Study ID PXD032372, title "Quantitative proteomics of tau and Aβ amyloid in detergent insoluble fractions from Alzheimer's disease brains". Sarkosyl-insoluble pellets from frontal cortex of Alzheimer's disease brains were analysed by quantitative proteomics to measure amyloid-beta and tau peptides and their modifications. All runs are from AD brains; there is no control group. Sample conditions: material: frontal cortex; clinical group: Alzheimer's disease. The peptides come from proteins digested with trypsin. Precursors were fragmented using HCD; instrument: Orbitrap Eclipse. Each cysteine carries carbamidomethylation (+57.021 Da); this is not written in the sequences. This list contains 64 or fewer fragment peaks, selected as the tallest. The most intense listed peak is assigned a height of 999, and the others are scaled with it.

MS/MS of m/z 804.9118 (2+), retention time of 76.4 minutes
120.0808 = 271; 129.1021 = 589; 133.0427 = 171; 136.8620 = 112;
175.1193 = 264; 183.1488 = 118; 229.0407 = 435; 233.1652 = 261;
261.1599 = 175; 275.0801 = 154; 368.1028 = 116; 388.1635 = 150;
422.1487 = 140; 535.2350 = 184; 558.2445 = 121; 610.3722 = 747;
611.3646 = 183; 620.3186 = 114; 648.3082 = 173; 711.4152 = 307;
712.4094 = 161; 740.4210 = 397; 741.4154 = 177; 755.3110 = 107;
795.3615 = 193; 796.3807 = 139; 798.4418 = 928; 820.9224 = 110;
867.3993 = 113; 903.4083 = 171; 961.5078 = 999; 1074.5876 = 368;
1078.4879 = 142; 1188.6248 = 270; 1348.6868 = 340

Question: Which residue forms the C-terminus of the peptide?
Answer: It is arginine (R).

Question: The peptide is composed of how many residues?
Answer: 14 residues long.

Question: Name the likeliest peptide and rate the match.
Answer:
1. IFCNLYSTPGPAIR, probability 0.99

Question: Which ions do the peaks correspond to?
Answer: 175.12 y1, 610.37 y6, 711.42 y7, 798.44 y8, 961.51 y9, 1074.59 y10, 1188.62 y11, 1348.69 y12, 261.16 b2, 535.24 b4, 648.31 b5, 1078.49 b9-H2O, 233.17 a2, 620.32 a5, 275.08 internal CN, 388.16 internal CNL, 422.15 internal FCN, 120.08 imm F, 133.04 imm C(cam)

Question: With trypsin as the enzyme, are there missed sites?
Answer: Zero.